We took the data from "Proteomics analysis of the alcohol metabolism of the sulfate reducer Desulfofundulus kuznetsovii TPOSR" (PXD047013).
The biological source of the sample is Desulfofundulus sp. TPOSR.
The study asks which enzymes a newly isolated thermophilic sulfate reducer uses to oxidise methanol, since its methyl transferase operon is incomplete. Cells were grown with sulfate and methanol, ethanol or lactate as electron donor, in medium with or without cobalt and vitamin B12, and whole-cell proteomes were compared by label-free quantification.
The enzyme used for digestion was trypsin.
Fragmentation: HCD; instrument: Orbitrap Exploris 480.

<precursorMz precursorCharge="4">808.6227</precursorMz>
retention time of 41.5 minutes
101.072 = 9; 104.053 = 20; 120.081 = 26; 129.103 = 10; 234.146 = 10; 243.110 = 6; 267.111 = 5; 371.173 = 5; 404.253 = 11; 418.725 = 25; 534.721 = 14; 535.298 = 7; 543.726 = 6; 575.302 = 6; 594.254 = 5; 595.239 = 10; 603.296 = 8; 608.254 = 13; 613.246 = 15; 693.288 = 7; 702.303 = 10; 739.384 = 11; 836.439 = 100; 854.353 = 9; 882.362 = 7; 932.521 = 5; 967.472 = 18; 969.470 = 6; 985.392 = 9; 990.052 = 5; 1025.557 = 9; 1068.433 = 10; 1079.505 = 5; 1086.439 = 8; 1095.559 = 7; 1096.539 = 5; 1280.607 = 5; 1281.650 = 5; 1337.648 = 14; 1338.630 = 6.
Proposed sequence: EHGGMTPSGMTFSTMAGTIGGGAQMPGFMGISK (probable)
Mods: none
Calculated monoisotopic mass: 3230.4327 Da
Cleavages seen: 13 of 32
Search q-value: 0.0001
Measured neutral mass: 3230.462 Da
Ions assigned:
836.439: y8
120.081: Imm-F
418.725: y8++
104.053: Imm-M
967.472: y9
613.246: b6
534.721: b11-H2O++
1337.648: y14
608.254: b12-H2O++
404.253: y4
739.384: y7
234.146: y2
595.239: b6-H2O
702.303: b14-H2O++
129.103: y1-H2O
1068.433: b11-H2O
854.353: b9
985.392: b10
101.072: Imm-Q
1086.439: b11
603.296: y12-H2O++
882.362: b18-H2O++
535.298: y5
243.110: internal GGGA
543.726: b11++
267.111: b2
1280.607: y13